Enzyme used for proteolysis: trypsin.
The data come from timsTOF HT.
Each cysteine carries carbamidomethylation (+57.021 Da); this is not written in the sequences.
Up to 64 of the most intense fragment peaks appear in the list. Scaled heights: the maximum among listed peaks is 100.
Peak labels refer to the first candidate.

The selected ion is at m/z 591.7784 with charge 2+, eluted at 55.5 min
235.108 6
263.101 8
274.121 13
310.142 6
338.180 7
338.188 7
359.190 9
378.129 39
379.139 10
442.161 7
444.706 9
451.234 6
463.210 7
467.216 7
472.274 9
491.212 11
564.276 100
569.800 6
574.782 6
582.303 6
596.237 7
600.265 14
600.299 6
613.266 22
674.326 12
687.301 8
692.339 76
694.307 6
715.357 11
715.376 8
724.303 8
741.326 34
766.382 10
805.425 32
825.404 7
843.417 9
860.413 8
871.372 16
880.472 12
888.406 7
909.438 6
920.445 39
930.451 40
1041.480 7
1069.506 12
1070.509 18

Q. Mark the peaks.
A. 338.180 [y2 +YR], 467.216 [y3 +E], 564.276 [y4 +P], 692.339 [y5 +Q], 805.425 [y6 +I], 920.445 [y7 +D], 263.101 [b2 +DF], 378.129 [b3 +D], 491.212 [b4 +I], 674.326 [y5-18], 235.108 [a2]

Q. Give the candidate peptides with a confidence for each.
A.
1. DFDIQPEYR (0.99)